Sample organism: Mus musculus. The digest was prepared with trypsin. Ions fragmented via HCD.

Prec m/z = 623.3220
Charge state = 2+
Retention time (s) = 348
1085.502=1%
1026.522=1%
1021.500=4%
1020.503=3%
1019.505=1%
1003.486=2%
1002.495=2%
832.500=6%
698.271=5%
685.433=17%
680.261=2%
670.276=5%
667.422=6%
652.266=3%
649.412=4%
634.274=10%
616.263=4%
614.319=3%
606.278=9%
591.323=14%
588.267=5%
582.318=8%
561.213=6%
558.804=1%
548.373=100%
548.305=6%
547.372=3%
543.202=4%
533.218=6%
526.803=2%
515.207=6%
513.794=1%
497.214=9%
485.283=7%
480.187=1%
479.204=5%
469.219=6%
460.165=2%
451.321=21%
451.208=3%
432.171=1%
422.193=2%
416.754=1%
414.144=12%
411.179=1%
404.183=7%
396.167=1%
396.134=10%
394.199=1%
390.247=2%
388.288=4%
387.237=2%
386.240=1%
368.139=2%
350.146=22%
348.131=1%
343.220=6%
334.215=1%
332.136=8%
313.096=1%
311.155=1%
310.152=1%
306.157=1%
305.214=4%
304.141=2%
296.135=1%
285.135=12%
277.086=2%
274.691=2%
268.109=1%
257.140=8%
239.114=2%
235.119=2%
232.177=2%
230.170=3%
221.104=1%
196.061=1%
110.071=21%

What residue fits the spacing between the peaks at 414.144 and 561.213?
It works out to 147.069, which fits phenylalanine (F) (residue mass 147.068).

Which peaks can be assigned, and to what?
m/z 451.32: y1 +K[+304.2071]
m/z 548.37: y2 +P
m/z 685.43: y3 +H
m/z 832.50: y4 +F
m/z 416.75: y4 2+
m/z 485.28: y5 2+ +H
m/z 558.80: y6 2+ +M[+15.9949]
m/z 277.09: b2 +EM[+15.9949]
m/z 414.14: b3 +H
m/z 561.21: b4 +F
m/z 698.27: b5 +H
m/z 667.42: y3-H2O
m/z 526.80: y6-CH4SO 2+
m/z 350.15: b3-CH4SO
m/z 396.13: b3-H2O
m/z 497.21: b4-CH4SO
m/z 543.20: b4-H2O
m/z 634.27: b5-CH4SO
m/z 680.26: b5-H2O
m/z 533.22: a4
m/z 670.28: a5
m/z 591.32: parent-CH4SO 2+
m/z 614.32: parent-H2O 2+
m/z 235.12: int HP
m/z 257.14: int HF-CO
m/z 285.14: int HF
m/z 422.19: int HFH
m/z 432.17: int M[+15.9949]HF
m/z 110.07: immonium H
m/z 305.21: intact tag

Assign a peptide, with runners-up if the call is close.
EM[+15.9949]HFHPK[+304.2071] - 0.99

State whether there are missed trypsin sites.
Count: 0.

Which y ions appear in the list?
y1, y2, y3, y4, y5 and y6.

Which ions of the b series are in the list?
b2, b3, b4 and b5.